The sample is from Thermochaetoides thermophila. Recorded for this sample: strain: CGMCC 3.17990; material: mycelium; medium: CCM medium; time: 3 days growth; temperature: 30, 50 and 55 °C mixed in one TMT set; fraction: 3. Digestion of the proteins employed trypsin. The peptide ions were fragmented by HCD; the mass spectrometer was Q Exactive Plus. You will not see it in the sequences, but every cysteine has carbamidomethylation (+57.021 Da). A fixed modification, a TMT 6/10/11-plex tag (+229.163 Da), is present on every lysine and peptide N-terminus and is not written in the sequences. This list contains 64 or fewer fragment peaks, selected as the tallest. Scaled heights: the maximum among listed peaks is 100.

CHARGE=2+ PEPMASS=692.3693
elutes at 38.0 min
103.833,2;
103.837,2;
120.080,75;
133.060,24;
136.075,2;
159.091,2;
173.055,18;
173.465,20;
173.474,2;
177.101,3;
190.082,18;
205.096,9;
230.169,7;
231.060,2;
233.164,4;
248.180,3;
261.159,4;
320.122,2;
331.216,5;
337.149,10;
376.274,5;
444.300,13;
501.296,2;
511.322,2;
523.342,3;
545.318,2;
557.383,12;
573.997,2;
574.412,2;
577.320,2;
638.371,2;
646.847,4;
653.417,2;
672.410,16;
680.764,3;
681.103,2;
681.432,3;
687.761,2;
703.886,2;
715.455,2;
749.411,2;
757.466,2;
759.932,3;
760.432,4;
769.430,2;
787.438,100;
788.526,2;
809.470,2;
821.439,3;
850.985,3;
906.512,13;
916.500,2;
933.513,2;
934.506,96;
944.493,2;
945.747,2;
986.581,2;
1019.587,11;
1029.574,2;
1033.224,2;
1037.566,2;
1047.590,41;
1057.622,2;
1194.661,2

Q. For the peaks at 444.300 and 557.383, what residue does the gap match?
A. Between the peaks lies a gap of 113.083, matching leucine or isoleucine (L/I), for which the residue mass is 113.084.

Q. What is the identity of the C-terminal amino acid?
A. Asparagine, written N.

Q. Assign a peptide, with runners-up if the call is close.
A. TIIDDFLFGN (99%)

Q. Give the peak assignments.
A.
120.080 → imm F
133.060 → y1
173.055 → y2-17
177.101 → int FG-28
190.082 → y2
205.096 → int FG
230.169 → cleaved tag
231.060 → int DD
233.164 → int FL-28
261.159 → int FL
320.122 → y3-17
331.216 → b1
337.149 → y3
444.300 → b2
557.383 → b3
672.410 → b4
769.430 → b5-18
787.438 → b5
906.512 → a6
916.500 → b6-18
934.506 → b6
1029.574 → b7-18
1047.590 → b7
1194.661 → b8

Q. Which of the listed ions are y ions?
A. y1, y2 and y3.

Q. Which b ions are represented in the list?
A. b1, b2, b3, b4, b5, b6, b7 and b8.